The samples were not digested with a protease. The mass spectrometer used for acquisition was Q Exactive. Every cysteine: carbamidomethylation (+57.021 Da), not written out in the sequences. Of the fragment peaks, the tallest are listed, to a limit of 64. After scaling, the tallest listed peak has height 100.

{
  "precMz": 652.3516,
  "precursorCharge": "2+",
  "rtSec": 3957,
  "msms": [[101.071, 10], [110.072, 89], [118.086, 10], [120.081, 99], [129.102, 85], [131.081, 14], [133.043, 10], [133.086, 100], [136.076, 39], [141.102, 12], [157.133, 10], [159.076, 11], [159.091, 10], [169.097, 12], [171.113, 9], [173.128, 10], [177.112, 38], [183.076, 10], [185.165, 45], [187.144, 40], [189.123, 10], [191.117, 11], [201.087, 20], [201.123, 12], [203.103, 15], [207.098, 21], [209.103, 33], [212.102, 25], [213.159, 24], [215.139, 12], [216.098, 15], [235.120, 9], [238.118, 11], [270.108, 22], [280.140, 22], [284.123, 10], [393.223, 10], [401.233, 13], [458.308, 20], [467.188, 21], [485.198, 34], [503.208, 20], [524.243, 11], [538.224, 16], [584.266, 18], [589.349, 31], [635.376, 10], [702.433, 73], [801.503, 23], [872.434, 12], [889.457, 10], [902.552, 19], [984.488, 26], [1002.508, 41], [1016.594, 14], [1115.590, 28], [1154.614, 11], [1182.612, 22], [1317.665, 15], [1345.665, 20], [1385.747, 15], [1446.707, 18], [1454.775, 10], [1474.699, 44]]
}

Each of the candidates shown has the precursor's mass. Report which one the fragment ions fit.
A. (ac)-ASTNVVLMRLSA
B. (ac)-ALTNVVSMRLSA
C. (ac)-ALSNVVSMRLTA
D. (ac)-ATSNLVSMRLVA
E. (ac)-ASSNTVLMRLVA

E
Counting the matched b and y ions gives 1 for A, 0 for B, 0 for C, 5 for D and 11 for E.

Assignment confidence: 90%
Assigned peaks: [(189.123, "y2 +VA"), (458.308, "y4 +RL"), (589.349, "y5 +M"), (702.433, "y6 +L"), (801.503, "y7 +V"), (902.552, "y8 +T"), (1016.594, "y9 +N"), (201.087, "b2 +(ac)-AS"), (503.208, "b5 +SNT"), (1002.508, "b9"), (1115.590, "b10 +L"), (171.113, "y2-H2O"), (183.076, "b2-H2O"), (270.108, "b3-H2O"), (485.198, "b5-H2O"), (584.266, "b6-H2O"), (984.488, "b9-H2O"), (401.233, "internal-LMR")]